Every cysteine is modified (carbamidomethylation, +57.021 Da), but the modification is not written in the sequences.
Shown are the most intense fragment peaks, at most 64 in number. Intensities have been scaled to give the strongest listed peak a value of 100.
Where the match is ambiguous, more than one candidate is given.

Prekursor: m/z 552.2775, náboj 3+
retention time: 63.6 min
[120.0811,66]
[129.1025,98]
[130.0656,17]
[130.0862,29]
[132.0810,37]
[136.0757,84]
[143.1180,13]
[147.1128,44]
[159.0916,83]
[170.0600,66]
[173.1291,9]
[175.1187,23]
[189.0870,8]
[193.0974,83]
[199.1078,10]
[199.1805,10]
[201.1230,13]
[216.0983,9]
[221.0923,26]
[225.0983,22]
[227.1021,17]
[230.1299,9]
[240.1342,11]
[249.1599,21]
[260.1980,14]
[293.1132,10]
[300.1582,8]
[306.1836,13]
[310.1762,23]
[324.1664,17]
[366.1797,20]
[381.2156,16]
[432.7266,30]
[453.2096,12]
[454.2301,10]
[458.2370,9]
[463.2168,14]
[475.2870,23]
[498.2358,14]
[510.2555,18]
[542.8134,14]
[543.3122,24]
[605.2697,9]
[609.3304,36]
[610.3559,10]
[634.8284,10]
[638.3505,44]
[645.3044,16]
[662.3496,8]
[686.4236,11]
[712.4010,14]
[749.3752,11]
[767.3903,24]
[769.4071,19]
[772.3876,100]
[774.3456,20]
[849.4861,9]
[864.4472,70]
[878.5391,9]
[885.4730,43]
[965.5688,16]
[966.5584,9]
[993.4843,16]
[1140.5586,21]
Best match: WAEKFEPEYSQIK
Assignment confidence: firm
Modified residues: none | Theoretical neutral mass: 1653.8039 Da | Bond coverage: 9 of 12 | From protein: La-related protein 1 (LARP1, Q6PKG0) | Position in protein: 691-703 | Organism: Homo sapiens | Observed mass: 1653.811 Da
Fragment annotation:
[120.0811,66] immonium F
[129.1025,98] y1-H2O
[130.0656,17] ?
[130.0862,29] y1-NH3
[132.0810,37] ?
[136.0757,84] immonium Y
[143.1180,13] ?
[147.1128,44] y1
[159.0916,83] immonium W
[170.0600,66] ?
[173.1291,9] ?
[175.1187,23] ?
[189.0870,8] ?
[193.0974,83] ?
[199.1078,10] ?
[199.1805,10] ?
[201.1230,13] ?
[216.0983,9] ?
[221.0923,26] ?
[225.0983,22] ?
[227.1021,17] ?
[230.1299,9] a2
[240.1342,11] ?
[249.1599,21] ?
[260.1980,14] y2
[293.1132,10] ?
[300.1582,8] ?
[306.1836,13] ?
[310.1762,23] ?
[324.1664,17] ?
[366.1797,20] ?
[381.2156,16] ?
[432.7266,30] y7++
[453.2096,12] ?
[454.2301,10] ?
[458.2370,9] ?
[463.2168,14] ?
[475.2870,23] y4
[498.2358,14] b4-NH3
[510.2555,18] ?
[542.8134,14] ?
[543.3122,24] ?
[605.2697,9] ?
[609.3304,36] ?
[610.3559,10] ?
[634.8284,10] y10++
[638.3505,44] y5
[645.3044,16] b5-NH3
[662.3496,8] ?
[686.4236,11] ?
[712.4010,14] ?
[749.3752,11] y6-H2O
[767.3903,24] y6
[769.4071,19] ?
[772.3876,100] ?
[774.3456,20] b6-NH3
[849.4861,9] ?
[864.4472,70] y7
[878.5391,9] ?
[885.4730,43] ?
[965.5688,16] ?
[966.5584,9] ?
[993.4843,16] y8
[1140.5586,21] y9

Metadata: The sample was prepared from Homo sapiens. Conditions of this sample: material: cells; extract: anti-Flag immunoprecipitation. The digestion used trypsin. Fragment spectra were generated by HCD and measured on Q Exactive HF.